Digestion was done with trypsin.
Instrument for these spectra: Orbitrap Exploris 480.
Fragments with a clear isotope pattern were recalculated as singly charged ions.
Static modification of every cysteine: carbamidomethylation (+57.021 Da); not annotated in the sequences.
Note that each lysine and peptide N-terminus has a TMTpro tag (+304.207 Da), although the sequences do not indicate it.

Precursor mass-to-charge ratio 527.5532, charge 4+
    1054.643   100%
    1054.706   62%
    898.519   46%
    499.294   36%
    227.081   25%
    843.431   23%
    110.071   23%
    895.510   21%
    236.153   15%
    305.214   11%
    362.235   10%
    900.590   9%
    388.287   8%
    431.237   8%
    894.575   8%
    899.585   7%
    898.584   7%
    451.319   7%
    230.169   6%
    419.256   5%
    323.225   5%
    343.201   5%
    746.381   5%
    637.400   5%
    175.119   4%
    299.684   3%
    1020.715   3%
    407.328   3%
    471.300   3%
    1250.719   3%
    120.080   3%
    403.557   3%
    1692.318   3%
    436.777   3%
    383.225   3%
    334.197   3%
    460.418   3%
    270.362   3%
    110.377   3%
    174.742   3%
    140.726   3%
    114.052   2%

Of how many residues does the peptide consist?
The peptide is 13 residues long.

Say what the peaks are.
- Imm-H, 110.07
- Imm-F, 120.08
- y1, 175.12
- b3^2+, 299.68
- tag ion, 305.21
- b4-H2O^2+, 334.20
- b4^2+, 343.20
- b1, 362.24
- y3, 431.24
- a2, 471.30
- b2, 499.29
- y6, 746.38
- y7, 843.43

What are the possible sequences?
1) GHVSFKPSLDQQR, probability 99%

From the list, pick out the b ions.
b1, b2, b3 and b4.